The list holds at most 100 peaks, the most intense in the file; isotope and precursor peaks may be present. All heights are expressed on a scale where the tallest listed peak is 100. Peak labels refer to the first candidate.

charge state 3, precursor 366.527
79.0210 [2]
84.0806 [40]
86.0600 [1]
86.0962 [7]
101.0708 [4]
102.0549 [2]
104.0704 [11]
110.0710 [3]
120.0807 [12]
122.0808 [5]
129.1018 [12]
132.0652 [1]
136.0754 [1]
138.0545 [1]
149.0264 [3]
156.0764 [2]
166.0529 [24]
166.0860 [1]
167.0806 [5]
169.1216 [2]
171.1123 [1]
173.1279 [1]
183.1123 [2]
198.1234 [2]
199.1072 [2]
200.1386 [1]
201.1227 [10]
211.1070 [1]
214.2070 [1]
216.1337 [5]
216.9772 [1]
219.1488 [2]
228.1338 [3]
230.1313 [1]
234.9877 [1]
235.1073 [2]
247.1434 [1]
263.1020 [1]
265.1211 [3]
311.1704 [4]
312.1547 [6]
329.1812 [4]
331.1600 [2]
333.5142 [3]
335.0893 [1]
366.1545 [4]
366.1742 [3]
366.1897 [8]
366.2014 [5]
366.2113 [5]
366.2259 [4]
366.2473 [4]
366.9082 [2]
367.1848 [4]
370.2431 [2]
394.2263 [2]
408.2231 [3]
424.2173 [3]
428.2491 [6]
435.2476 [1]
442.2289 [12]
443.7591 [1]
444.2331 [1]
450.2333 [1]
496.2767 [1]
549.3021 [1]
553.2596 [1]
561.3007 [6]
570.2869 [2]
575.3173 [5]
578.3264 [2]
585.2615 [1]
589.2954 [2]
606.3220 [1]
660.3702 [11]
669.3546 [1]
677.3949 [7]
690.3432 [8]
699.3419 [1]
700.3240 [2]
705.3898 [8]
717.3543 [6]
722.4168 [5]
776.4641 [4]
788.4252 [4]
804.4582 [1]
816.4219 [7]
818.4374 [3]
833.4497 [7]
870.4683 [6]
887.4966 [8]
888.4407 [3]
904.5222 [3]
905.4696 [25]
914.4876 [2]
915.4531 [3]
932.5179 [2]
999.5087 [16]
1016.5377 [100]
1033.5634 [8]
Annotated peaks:
y1: 166.0529
y2: 265.1211
b2: 216.1337
b4++: 230.1313
b5: 606.3220
b6: 705.3898
b7: 833.4497
b8: 932.5179
y1-CH4SO: 102.0549
y2-CH4SO: 201.1227
y3-CH4SO: 329.1812
y4-CH4SO: 428.2491
y5-CH4SO: 575.3173
y6-CH4SO: 690.3432
y7-CH4SO: 818.4374
y8-CH4SO: 905.4696
b2-H2O: 198.1234
b2-NH3: 199.1072
b4-NH3: 442.2289
b5-NH3: 589.2954
b7-NH3: 816.4219
b7-H2O++: 408.2231
a5: 578.3264
a6: 677.3949
a8: 904.5222
imm. K-NH3: 84.0806
imm. Q: 101.0708
imm. F: 120.0807
What it could be:
1. KSKDFVQVM(ox) (prob. 99%)
Elemental formula: C48H80N12O15S
Theoretical neutral mass: 1096.5587 Da
Protein match: DNA-dependent protein kinase catalytic subunit (PRKDC, P78527)
Protein positions: 2416-2424
Species: Homo sapiens
Neutral mass: 1096.559 Da
Residues the ladder does not order: K1-S2, K3-D4

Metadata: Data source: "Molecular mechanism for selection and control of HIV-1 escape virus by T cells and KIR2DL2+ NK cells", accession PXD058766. The study's record names Homo sapiens and Human immunodeficiency virus 1. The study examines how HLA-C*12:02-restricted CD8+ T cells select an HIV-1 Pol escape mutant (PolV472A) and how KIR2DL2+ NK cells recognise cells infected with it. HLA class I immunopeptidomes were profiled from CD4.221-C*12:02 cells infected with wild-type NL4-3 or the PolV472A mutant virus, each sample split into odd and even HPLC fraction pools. There was no protease digestion in this experiment. Acquired on Q Exactive HF.